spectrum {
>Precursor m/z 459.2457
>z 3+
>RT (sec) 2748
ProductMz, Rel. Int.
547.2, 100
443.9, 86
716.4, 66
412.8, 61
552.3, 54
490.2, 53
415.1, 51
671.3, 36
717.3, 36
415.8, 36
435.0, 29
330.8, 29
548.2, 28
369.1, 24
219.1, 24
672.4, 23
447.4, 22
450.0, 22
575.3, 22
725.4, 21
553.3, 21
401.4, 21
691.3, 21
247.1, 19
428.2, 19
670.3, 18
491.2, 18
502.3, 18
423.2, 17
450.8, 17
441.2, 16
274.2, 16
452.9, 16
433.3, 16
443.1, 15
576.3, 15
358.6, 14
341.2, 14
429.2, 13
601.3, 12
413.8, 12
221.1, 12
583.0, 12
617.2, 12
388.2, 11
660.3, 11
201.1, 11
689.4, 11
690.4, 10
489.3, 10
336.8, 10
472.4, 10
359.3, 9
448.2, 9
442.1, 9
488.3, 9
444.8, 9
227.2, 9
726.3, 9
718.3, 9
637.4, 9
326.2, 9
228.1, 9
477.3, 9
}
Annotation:
274.2: y6++
330.8: y7++
388.2: y8++
415.1: b7++
433.3: y4
443.9: b8++
472.4: b9++
490.2: y5
491.2: y5 isotope
502.3: b4
547.2: y6
548.2: y6 isotope
601.3: b5
660.3: y7
716.4: b6
717.3: b6 isotope
What it could be:
#1 PYIQVDIGGGQTK (prob. 0.90)
PTMs: none; Monoisotopic mass: 1374.7143 Da; Mass error: +0.7 ppm; Cleavages seen: 6 of 12; Order not fixed by the main ion series: P1-Q4, G10-K13

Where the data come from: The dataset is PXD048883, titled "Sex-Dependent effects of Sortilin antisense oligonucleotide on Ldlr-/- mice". The sample was sourced from Mus musculus. Recorded for this sample: material: aortic arch; genotype: Ldlr knockout; medium: high-fat diet; time: 15 weeks of treatment; treatment: control antisense oligonucleotide (ASO-CT). Digestion enzyme: trypsin. The instrument was Orbitrap Fusion Lumos, and the fragmentation method was CID. Expect fragment mass errors of up to 0.5 m/z.